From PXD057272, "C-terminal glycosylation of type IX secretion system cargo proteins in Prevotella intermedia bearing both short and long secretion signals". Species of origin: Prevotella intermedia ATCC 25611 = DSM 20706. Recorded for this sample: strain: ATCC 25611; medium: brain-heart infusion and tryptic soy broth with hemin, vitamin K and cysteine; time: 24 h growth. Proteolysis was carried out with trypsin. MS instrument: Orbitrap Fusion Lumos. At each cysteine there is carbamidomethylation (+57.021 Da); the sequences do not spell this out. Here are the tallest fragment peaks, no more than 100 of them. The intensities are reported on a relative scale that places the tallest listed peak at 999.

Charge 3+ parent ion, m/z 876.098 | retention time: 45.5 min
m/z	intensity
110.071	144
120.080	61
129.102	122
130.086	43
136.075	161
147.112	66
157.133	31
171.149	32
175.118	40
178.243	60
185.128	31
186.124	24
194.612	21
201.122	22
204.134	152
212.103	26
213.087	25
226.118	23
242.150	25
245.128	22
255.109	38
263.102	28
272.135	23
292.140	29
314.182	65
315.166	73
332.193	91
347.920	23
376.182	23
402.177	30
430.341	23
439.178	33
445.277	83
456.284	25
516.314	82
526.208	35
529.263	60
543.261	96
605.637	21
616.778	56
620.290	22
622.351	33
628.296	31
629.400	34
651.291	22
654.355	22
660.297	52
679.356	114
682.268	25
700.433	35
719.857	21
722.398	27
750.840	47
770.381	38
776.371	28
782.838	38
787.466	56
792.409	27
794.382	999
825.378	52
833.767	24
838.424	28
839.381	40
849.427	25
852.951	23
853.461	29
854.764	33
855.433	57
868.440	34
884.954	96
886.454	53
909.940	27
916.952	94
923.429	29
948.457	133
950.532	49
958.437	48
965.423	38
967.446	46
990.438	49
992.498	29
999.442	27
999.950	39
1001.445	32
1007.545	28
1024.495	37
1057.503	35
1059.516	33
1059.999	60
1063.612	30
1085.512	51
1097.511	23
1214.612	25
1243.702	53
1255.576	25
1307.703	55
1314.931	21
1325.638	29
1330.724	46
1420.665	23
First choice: DRFFLDPGHM[Oxidation]SPM[Oxidation]LYSALALQGK
Reliability: 99%
Modifications: oxidation on M10 and oxidation on M13
Theoretical neutral mass: 2625.2720 Da
Cleavages seen: 17 of 22
Order taken from the database: D1-R2, F3-L5, P7-G8, P12-M13
Fragment assignments: 110.071 is immonium H | 120.080 is immonium F | 129.102 is y1-H2O | 130.086 is y1-NH3 | 136.075 is immonium Y | 147.112 is y1 | 157.133 is int. AL-CO | 185.128 is int. AL | 186.124 is y2-H2O | 204.134 is y2 | 213.087 is int. DP | 242.150 is int. LQ | 255.109 is b2-NH3 | 272.135 is b2 | 292.140 is int. PGH | 314.182 is y3-H2O | 315.166 is y3-NH3 | 332.193 is y3 | 402.177 is b3-NH3 | 439.178 is int. PGHM[Oxidation] | 445.277 is y4 | 516.314 is y5 | 526.208 is int. PGHM[Oxidation]S | 543.261 is b9^2 | 616.778 is b10^2 | 622.351 is y12-CH4SO^2 | 629.400 is y6 | 651.291 is b11-H2O^2 | 654.355 is y12^2 | 660.297 is b11^2 | 679.356 is b5 | 700.433 is y7 | 776.371 is b6-H2O | 787.466 is y8 | 794.382 is b6 | 854.764 is precursor-CH4SO^3 | 884.954 is y17-CH4SO^2 | 916.952 is y17^2 | 948.457 is b8 | 950.532 is y9 | 990.438 is b17-H2O^2 | 999.442 is b17^2 | 999.950 is b17^2+i | 1063.612 is y10 | 1085.512 is b9 | 1243.702 is y12-CH4SO | 1255.576 is b11-CH4SO | 1307.703 is y12